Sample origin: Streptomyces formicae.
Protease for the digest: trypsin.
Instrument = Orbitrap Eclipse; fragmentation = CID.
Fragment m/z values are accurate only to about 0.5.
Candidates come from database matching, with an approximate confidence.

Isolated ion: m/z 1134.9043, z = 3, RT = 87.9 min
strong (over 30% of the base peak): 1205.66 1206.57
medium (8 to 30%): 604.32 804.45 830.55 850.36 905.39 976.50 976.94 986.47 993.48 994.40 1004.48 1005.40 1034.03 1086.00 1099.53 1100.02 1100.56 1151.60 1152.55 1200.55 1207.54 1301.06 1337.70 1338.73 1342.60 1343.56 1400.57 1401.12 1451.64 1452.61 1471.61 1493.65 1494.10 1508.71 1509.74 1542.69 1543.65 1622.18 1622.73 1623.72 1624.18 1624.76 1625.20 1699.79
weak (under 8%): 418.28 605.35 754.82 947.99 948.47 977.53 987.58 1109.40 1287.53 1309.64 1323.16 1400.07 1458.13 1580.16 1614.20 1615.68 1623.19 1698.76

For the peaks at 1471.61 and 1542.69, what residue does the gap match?
The distance between the peaks is 71.08, which fits the residue mass of alanine (A), 71.04.

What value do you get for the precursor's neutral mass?
(m/z − 1.00728) × 3 = 3401.691 Da.

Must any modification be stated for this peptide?
Yes, the peptide is modified: a TMTpro tag on the N-terminus.

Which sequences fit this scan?
[+304.2071]-IADAETVFWNGPVGVAEHPDYANGTAAVAR
Confidence: 99%

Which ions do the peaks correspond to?
1205.66 -> b20^2 or y12, 1100.02 -> b18^2, 993.48 -> y10, 1004.48 -> b7, 1151.60 -> b8, 1152.55 -> b8 13C, 1342.60 -> y13, 1543.65 -> y15 13C, 1343.56 -> y13 13C, 1494.10 -> b26^2, 604.32 -> b3, 1542.69 -> y15, 1493.65 -> y29^2, 1337.70 -> b9, 1400.57 -> y27^2, 1508.71 -> b11, 1451.64 -> b10, 994.40 -> y10 13C, 1200.55 -> y23^2, 1005.40 -> b7 13C, 976.94 -> y20^2, 986.47 -> b7-H2O, 1471.61 -> y14, 850.36 -> y17^2, 1452.61 -> b10 13C, 1509.74 -> b11 13C, 905.39 -> b6, 804.45 -> b5, 830.55 -> y9, 1338.73 -> b9 13C, 754.82 -> b11^2, 948.47 -> y19^2, 1698.76 -> y17, 987.58 -> b7-H2O 13C, 1309.64 -> a9, 418.28 -> b1, 1287.53 -> b21^2, 605.35 -> b3 13C

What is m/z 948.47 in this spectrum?
At m/z 948.47: y19^2, corresponding to the last 19 residues (PVGVAEHPDYANGTAAVAR), charge 2+.

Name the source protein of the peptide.
Phosphoglycerate kinase (pgk, A0A291Q5S5), residues 317 to 346.

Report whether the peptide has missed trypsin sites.
There are none.